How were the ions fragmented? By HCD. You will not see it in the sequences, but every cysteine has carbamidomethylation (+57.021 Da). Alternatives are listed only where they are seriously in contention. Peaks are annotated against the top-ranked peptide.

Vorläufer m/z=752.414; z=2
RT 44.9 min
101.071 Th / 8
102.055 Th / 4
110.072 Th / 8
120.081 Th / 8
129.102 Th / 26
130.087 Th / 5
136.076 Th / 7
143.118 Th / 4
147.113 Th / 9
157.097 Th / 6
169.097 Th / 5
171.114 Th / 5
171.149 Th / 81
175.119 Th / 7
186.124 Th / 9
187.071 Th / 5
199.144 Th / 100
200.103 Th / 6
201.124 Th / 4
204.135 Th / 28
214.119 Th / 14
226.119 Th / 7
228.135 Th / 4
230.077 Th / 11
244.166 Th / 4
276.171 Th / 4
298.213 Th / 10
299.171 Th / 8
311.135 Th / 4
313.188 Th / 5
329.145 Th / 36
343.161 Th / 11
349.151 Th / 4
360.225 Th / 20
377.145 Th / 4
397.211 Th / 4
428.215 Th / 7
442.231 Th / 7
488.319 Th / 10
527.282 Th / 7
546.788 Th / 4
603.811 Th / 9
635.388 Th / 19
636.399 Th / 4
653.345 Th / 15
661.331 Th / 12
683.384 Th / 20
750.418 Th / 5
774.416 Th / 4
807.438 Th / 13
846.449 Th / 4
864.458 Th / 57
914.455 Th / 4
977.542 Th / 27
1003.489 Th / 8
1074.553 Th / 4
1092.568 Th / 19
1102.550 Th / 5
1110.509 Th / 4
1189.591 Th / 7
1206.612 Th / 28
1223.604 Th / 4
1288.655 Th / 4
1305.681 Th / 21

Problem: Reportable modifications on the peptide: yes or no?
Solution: No modification to report.

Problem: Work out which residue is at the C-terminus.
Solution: Lysine (K)

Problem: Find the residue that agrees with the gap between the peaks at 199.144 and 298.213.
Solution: Between the peaks lies a gap of 99.069, matching valine (V), for which the residue mass is 99.068.

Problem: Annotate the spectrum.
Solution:
y1 147.113
y2 204.135
y4 360.225
y5 488.319
y6 635.388
y7 750.418
y8 807.438
y9 864.458
y10 977.542
y11 1092.568
y11^2 546.788
y12 1206.612
y12^2 603.811
y13 1305.681
y13^2 653.345
b2 199.144
b3 298.213
b5 527.282
y1-18 129.102
y1-17 130.087
y2-18 186.124
y9-18 846.449
y11-18 1074.553
y12-17 1189.591
y13-17 1288.655
a2 171.149
internal LG-28 143.118
internal GV 157.097
internal LG 171.114
internal VN 214.119
internal LGG 228.135
internal ND 230.077
internal FK 276.171
internal VVN 313.188
internal VND 329.145
internal NDL 343.161
internal GGDF 377.145
internal VVND 428.215
internal VNDL 442.231
immonium F 120.081

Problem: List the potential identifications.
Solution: VVVNDLGGDFKGVGK (0.99)

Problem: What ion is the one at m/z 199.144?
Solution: m/z 199.144 is due to b2, that is, the first 2 residues (VV), charge 1+.

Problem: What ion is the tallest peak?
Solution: The ion at m/z 199.144 is b2, corresponding to the first 2 residues (VV), charge 1+.

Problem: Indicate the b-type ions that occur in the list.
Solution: b2, b3 and b5.

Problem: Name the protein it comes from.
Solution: Peroxisomal multifunctional enzyme type 2 (HSD17B4, P51659), residues 36 to 50.